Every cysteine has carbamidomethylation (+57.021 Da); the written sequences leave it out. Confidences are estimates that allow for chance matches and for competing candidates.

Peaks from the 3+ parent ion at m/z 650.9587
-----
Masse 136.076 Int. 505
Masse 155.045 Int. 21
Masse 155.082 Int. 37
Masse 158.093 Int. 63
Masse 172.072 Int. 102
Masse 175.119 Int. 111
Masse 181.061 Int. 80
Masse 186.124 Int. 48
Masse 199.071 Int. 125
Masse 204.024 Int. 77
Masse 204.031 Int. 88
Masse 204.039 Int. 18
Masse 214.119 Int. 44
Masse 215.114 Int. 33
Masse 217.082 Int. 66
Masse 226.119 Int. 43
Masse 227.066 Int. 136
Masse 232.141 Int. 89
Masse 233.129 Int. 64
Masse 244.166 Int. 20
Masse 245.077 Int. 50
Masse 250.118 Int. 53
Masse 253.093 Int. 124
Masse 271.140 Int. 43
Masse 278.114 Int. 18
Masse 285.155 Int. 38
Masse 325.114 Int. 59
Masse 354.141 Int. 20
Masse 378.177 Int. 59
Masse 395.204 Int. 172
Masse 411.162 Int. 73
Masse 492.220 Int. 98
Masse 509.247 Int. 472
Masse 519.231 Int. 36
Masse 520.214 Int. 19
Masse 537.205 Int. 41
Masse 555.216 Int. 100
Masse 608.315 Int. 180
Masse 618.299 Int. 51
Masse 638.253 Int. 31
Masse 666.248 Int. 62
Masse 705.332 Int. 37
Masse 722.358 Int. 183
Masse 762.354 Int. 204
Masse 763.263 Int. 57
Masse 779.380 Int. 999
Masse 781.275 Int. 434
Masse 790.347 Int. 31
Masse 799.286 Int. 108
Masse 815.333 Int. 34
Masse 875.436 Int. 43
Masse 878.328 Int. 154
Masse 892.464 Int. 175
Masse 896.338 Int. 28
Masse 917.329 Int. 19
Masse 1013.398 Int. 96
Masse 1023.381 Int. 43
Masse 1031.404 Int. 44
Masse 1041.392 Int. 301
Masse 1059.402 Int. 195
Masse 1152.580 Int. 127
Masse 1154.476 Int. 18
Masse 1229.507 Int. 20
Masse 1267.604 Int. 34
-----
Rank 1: EDGSGTHDPYIGNVNYGR
Probability: 99%
Modifications: none
Molecular formula: C82H119N25O31
Calculated monoisotopic mass: 1949.8504 Da
Precursor mass error: +2.0 ppm
What each peak is: 779.380 y7 | 136.076 imm. Y | 509.247 y4 | 781.275 b8-H2O | 1041.392 b10-H2O | 762.354 y7-NH3 | 1059.402 b10 | 722.358 y6 | 608.315 y5 | 892.464 y8 | 395.204 y3 | 878.328 b9-H2O | 227.066 b2-H2O | 1152.580 y10 | 253.093 int HD | 175.119 y1 | 799.286 b8 | 172.072 int GN | 492.220 y4-NH3 | 232.141 y2 | 411.162 int GTHD | 217.082 a2 | 158.093 y1-NH3 | 666.248 b7-H2O | 378.177 y3-NH3 | 250.118 int NY-CO | 245.077 b2 | 186.124 int NV-CO | 1031.404 a10 | 214.119 int NV | 875.436 y8-NH3 | 271.140 int GNV | 285.155 int IGN | 705.332 y6-NH3 | 1267.604 y11 | 215.114 y2-NH3 | 896.338 b9 | 1229.507 b12 | 354.141 int THD | 1154.476 b11-H2O | 278.114 int NY

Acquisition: The digest was prepared with trypsin. Acquisition instrument: Q Exactive.